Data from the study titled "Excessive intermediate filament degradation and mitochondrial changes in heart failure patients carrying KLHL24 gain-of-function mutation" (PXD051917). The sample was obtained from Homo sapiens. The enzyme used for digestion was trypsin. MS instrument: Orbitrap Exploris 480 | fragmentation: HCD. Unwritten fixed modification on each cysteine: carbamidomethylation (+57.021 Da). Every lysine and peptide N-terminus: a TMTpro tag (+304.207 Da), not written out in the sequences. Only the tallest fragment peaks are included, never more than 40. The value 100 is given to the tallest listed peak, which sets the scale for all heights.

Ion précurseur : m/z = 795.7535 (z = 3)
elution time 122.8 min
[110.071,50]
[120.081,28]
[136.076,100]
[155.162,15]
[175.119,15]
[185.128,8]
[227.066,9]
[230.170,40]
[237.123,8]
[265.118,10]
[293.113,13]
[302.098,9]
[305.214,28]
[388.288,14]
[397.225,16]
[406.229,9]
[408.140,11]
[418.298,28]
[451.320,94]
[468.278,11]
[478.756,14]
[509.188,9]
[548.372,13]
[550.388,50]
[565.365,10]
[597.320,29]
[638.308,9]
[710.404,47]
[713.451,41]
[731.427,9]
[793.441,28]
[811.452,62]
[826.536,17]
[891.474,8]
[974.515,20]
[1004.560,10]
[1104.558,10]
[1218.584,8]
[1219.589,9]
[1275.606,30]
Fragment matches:
  175.119 y1 +R
  418.298 b1 +L
  731.427 b4 +PTD
  110.071 imm H
  305.214 whole tag
Assignment: LPTDTLQELLDVHAACER
Confidence in the match: 0.60
Alternatives: anything else - 0.40
Apparently also in the isolation window: YEITYEDGVAILYVK (3+), giving y1 451.320, y2 550.388, b2 597.320, b3 710.404, y3 713.451, b4 811.452, y4 826.536, b5 974.515, b7 1218.584, b8 1275.606